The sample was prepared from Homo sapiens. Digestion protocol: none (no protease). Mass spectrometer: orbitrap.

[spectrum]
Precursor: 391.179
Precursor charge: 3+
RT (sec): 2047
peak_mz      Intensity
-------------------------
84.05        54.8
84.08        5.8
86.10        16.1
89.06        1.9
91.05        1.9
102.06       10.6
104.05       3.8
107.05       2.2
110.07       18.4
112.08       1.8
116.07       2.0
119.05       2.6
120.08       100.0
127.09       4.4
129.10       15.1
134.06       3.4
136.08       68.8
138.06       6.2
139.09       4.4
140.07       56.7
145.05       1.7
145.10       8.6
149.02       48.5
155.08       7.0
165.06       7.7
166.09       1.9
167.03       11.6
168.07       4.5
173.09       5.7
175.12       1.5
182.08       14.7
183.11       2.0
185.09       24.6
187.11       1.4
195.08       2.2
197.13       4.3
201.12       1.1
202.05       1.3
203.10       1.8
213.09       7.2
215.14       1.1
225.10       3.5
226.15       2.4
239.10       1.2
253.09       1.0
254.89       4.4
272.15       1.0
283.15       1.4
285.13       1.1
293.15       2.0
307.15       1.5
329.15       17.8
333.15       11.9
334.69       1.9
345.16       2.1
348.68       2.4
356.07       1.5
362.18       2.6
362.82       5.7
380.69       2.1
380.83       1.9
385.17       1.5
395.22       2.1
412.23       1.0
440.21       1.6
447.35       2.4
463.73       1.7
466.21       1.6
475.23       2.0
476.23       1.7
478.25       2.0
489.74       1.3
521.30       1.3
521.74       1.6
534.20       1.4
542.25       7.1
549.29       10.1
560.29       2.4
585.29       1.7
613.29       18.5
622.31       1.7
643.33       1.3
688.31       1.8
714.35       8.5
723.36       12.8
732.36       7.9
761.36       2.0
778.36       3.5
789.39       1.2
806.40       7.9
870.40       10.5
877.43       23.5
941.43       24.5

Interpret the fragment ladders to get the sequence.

The 3+ precursor at m/z 391.179 corresponds to a neutral mass of 1170.515 Da.

From the C-terminus, the y series, with water plus one proton (19.018) as its origin:
y1 182.08: +163.06 = Y
y2 329.15: +147.07 = F
y3 466.21: +137.06 = H
y4 622.31: +156.10 = R
y5 723.36: +101.05 = T
y6 870.40: +147.04 = M(+15.99)
y7 941.43: +71.03 = A
Difference between MH+ and the last y ion: 230.09 = a gap (could be E + T, or M + V, in either order)

Combined: [gap 230.09]AM(ox)TRHFY. These steps give only the mass of each gap.

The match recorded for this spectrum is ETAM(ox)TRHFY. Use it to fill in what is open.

Gap 230.09 -> ET (230.090)
Total: 1170.513 Da calculated, 1170.515 Da from the precursor.

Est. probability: 99%
Labelled peaks: 84.05 -> immonium E-H2O, 102.06 -> a1, 104.05 -> immonium M, 110.07 -> immonium H, 120.08 -> immonium F, 136.08 -> immonium Y, 182.08 -> y1, 203.10 -> a2, 213.09 -> b2-H2O, 329.15 -> y2, 362.18 -> y5^2, 395.22 -> internal-TRH, 466.21 -> y3, 476.23 -> internal-AM(ox)TR, 521.74 -> y8^2, 542.25 -> internal-M(ox)TRH, 622.31 -> y4, 688.31 -> b6-H2O, 723.36 -> y5, 806.40 -> y6-CH4SO, 870.40 -> y6, 877.43 -> y7-CH4SO, 941.43 -> y7